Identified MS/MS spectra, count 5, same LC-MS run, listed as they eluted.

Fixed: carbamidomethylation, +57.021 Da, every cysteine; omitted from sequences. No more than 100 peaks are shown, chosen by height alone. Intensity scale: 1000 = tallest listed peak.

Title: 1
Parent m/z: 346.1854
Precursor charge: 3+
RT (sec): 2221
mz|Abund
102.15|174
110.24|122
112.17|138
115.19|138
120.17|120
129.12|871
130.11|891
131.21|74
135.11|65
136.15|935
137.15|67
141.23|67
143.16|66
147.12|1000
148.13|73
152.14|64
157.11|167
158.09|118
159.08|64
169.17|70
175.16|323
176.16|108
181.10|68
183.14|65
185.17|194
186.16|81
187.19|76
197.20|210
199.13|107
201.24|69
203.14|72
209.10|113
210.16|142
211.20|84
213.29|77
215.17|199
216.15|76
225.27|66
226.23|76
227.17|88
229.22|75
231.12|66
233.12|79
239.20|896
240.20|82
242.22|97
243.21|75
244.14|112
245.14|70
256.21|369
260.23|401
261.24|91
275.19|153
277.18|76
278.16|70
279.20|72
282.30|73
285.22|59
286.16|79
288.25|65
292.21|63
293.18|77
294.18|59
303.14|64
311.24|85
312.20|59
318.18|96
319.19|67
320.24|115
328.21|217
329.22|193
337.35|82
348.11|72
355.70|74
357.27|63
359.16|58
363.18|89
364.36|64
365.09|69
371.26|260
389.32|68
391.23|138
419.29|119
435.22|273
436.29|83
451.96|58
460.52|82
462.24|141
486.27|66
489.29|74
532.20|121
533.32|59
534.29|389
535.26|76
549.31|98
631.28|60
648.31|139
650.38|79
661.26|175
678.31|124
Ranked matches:
* VRYDNELK, 0.95
Share of listed intensity explained: 39%
Cleavages seen: 6 of 7
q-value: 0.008
Taxon: Salmonella phage
Observed mass: 1035.534 Da
Annotated peaks: y1-NH3 (130.11), immonium Y (136.15), y1 (147.12), b3^2+ (210.16), b2-NH3 (239.20), y2-H2O (242.22), b2 (256.21), y2 (260.23), y3-H2O (371.26), a3 or y6^2+ (391.23), b3 (419.29), b4 (534.29), b4 M+1 (535.26), b5 (648.31)

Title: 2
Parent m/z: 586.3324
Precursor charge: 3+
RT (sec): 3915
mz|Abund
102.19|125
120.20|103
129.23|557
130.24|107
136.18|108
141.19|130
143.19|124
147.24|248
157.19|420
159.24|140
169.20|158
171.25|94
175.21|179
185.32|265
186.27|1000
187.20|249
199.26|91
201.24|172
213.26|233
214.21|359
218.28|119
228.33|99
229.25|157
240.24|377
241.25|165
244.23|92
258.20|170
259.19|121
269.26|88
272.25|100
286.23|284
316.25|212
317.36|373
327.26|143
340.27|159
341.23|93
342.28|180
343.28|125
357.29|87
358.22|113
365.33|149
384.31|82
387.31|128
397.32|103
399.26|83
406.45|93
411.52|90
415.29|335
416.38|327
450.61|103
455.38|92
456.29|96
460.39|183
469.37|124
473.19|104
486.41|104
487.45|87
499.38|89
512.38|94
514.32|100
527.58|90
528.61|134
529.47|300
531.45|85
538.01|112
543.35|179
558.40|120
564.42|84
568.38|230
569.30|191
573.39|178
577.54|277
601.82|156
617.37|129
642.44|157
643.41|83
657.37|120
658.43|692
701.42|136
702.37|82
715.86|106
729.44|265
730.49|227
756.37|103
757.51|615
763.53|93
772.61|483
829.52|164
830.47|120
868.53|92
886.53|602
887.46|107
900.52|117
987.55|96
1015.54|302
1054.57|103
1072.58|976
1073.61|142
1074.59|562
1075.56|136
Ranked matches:
* NVLVEKPFTPTLAEAK, 0.99
Share of listed intensity explained: 24%
Cleavages seen: 8 of 15
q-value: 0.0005
Observed mass: 1755.975 Da
Annotated peaks: immonium F (120.20), y1-H2O (129.23), y1 (147.24), a2 (186.27), b2 (214.21), y2 (218.28), b3 (327.26), b6^2+ (342.28), y5 (531.45), y10^2+ (538.01), y11^2+ (601.82), y13^2+ (715.86), y7 (729.44), b7-NH3 or y14-H2O^2+ (763.53), y14^2+ (772.61), y10 (1074.59), y10 M+1 (1075.56)

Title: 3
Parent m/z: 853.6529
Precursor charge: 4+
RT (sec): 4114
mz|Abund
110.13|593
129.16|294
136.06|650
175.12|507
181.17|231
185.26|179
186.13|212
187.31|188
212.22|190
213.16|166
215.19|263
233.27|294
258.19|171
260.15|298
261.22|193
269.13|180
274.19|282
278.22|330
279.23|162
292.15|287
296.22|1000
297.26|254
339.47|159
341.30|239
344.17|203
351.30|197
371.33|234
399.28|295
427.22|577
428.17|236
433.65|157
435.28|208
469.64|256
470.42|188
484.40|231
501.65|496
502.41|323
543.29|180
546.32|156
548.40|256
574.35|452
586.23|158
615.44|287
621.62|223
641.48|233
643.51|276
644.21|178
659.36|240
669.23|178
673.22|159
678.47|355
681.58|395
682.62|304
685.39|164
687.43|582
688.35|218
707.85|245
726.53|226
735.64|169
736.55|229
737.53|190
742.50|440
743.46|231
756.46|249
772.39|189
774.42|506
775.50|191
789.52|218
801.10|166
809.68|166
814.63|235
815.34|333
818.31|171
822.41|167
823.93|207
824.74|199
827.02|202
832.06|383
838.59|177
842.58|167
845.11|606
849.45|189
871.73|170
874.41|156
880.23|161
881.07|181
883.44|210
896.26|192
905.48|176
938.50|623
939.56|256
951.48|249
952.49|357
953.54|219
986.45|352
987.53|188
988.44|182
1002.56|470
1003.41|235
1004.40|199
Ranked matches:
* ASHMFLSPDKDGQMTIYQTSGNPYGHIIM(+15.99)R, 0.99
Share of listed intensity explained: 38%
Cleavages seen: 17 of 29
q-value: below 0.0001
Observed mass: 3410.582 Da
Annotated peaks: immonium H (110.13), immonium Y (136.06), y1 (175.12), b3-H2O (278.22), b3 (296.22), a4 (399.28), b4 (427.22), y3 (435.28), a5 (546.32), y4 (548.40), b5 (574.35), b11^2+ (615.44), y12^2+ (681.58), y5 (685.39), b6 (687.43), b6 M+1 (688.35), b13^2+ (707.85), y6 (742.50), y6 M+1 (743.46), b7 (774.42), b7 M+1 (775.50), b15^2+ (823.93), y15^2+ (883.44), y7 (905.48), b9 (986.45), b9 M+1 (987.53), y8 (1002.56), y8 M+1 (1003.41)

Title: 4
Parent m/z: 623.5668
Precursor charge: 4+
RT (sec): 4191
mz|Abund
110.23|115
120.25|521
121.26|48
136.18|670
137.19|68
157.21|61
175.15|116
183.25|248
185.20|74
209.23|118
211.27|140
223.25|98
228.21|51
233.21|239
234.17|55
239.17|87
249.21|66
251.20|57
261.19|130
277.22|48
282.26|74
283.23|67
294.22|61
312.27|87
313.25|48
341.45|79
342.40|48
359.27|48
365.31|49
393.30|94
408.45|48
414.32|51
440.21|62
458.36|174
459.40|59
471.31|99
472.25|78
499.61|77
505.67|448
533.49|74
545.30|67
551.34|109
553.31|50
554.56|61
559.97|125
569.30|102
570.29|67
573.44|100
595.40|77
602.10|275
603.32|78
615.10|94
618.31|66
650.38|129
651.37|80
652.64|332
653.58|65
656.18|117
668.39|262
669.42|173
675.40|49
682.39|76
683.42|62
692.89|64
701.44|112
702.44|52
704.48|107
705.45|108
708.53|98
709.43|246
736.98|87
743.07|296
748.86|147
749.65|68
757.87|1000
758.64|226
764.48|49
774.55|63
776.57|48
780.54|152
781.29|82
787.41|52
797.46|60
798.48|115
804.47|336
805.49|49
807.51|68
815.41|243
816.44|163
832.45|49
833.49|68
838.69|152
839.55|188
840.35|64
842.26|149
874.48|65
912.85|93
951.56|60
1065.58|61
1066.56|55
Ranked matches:
* AHDGSTVFYPLTHNLHQDGILR, 0.99
Share of listed intensity explained: 45%
Cleavages seen: 14 of 21
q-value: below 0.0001
Observed mass: 2490.238 Da
Annotated peaks: immonium H (110.23), immonium F (120.25), immonium Y (136.18), y1 (175.15), b2 (209.23), y4 (458.36), y4 M+1 (459.40), y13^3+ (505.67), b6-H2O (551.34), y14^3+ (559.97), b6 (569.30), y5 (573.44), y10^2+ (602.10), b7-H2O (650.38), y11^2+ (652.64), b7 (668.39), y6 (701.44), y6 M+1 (702.44), y13^2+ (757.87), b8-H2O (797.46), b8 (815.41), b8 M+1 (816.44), y7 (838.69), y15^2+ (912.85), y8 (951.56), y9 (1065.58)

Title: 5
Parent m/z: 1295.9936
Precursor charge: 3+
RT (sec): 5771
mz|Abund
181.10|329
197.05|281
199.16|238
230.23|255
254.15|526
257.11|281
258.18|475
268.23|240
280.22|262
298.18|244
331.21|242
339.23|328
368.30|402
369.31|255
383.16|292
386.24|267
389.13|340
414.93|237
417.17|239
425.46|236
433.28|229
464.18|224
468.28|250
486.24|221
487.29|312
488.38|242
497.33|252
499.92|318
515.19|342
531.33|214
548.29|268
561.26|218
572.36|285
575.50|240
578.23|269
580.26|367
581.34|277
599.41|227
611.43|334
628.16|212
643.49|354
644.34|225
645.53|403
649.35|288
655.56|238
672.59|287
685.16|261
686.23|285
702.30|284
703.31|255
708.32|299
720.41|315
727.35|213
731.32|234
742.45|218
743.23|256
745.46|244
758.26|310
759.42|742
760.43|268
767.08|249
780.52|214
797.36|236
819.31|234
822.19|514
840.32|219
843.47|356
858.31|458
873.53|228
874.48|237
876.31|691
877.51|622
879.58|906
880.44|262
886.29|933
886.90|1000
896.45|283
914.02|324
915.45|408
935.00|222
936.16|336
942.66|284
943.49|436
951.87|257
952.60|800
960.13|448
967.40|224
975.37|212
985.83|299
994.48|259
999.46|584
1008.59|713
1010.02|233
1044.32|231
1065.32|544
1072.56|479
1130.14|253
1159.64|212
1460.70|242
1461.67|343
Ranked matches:
* RPNPDQPAPVAAATQQEMILPTVPDDATSDAIIMAIK, 0.99
Share of listed intensity explained: 31%
Cleavages seen: 19 of 36
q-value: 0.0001
Taxon: Salmonella phage
Observed mass: 3884.959 Da
Annotated peaks: b2 (254.15), y3 (331.21), b3 (368.30), b9^2+ (487.29), b11^2+ (572.36), b5 (580.26), b13^2+ (643.49), b6 (708.32), y7-NH3 (742.45), y7 (759.42), y7 M+1 (760.43), y15^2+ (780.52), b16^2+ (822.19), y8 (874.48), b8 (876.31), y17^2+ (879.58), b17^2+ (886.90), y18^2+ (936.16), b18^2+ (951.87), b19^2+ (1008.59), b20^2+ (1065.32), b10 (1072.56), y14 (1460.70)

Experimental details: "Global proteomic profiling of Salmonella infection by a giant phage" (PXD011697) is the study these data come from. The sample under study is from Salmonella phage SPN3US. Sample details: material: cells; medium: M9CA medium with glucose. Protease for the digest: trypsin. Which instrument? Orbitrap Fusion Lumos. Fragment masses are of low resolution, good to about 0.5 m/z.